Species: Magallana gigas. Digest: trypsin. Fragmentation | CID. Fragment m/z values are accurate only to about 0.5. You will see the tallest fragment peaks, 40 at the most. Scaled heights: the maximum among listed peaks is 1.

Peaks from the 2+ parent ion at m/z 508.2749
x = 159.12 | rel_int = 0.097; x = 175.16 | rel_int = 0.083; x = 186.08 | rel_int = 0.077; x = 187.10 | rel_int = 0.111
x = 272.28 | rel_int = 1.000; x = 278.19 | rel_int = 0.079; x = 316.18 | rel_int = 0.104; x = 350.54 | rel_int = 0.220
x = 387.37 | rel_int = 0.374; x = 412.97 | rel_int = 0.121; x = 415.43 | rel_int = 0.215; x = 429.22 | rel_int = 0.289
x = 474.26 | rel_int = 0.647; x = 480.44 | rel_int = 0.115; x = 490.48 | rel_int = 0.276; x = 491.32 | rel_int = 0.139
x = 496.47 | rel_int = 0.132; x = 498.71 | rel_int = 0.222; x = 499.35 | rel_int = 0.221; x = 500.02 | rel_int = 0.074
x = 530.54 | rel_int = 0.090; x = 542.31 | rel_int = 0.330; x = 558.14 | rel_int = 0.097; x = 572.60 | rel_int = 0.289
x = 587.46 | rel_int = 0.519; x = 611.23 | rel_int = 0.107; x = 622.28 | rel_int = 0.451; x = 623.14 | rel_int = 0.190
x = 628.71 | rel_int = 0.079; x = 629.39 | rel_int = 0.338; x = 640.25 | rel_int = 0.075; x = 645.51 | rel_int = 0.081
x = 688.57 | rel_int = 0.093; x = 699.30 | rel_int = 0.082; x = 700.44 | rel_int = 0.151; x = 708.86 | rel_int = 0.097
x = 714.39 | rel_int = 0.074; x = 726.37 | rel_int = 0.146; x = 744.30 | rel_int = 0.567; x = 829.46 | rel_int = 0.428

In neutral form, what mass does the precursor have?
In daltons, 1014.535, from (m/z − 1.00728) × 2.

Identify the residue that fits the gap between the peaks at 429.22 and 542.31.
A residue mass of 113.08, that of leucine or isoleucine (L/I), matches the observed gap of 113.09.

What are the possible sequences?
{"SVEIISDPR": "firm, 99%"}

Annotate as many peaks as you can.
159.12  a2
175.16  y1
187.10  b2
272.28  y2
316.18  b3
387.37  y3
415.43  y7²⁺
429.22  b4
474.26  y4
499.35  precursor-H2O²⁺
500.02  precursor-NH3²⁺
542.31  b5
587.46  y5
629.39  b6
700.44  y6
726.37  b7-H2O
744.30  b7
829.46  y7

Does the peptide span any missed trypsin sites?
No, none.